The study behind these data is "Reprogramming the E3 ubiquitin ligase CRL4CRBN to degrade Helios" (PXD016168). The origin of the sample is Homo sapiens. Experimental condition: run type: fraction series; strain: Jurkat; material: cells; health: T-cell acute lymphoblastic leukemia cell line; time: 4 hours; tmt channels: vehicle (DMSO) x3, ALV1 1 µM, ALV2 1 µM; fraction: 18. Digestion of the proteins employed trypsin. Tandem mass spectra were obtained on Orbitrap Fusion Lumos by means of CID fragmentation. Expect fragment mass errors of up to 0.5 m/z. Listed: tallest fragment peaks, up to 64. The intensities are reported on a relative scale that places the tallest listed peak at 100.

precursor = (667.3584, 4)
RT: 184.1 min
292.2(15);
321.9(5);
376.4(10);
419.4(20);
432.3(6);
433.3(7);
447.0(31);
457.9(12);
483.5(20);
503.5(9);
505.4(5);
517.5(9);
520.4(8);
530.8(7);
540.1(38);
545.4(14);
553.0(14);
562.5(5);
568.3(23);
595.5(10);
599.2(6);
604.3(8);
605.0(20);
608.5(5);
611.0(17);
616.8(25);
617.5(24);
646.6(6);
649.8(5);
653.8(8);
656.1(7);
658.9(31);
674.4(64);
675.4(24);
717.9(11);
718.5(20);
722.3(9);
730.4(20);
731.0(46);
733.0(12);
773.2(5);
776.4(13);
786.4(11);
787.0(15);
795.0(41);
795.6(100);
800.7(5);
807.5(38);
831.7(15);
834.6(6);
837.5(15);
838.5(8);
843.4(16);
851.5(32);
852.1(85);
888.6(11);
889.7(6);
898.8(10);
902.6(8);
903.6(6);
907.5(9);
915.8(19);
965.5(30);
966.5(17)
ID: [+229.1629]-SDLEYQLENIQVLYSHEK[+229.1629] - 0.99
Modifications: a TMT 6/10/11-plex tag on the N-terminus and a TMT 6/10/11-plex tag on K18
Molecular formula: C114[13C]8H190N26[15N]2O38
Monoisotopic mass: 2665.4005 Da
Precursor mass error: +1.5 ppm
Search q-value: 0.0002
Protein: Citron Rho-interacting kinase (CIT, O14578)
Organism: Homo sapiens
Annotated peaks: 321.9 -> y3++; 376.4 -> y1; 432.3 -> b2; 447.0 -> y5++; 503.5 -> y6++; 505.4 -> y2; 540.1 -> b7++; 545.4 -> b3; 553.0 -> y7++; 568.3 -> y12+++; 611.0 -> y13+++; 616.8 -> y8++; 674.4 -> b4; 675.4 -> b4 13C; 717.9 -> b10++; 730.4 -> y10++; 773.2 -> b11-H2O++; 795.0 -> y11++; 831.7 -> b12++; 837.5 -> b5; 838.5 -> b5 13C; 851.5 -> y12++; 915.8 -> y13++; 965.5 -> b6; 966.5 -> b6 13C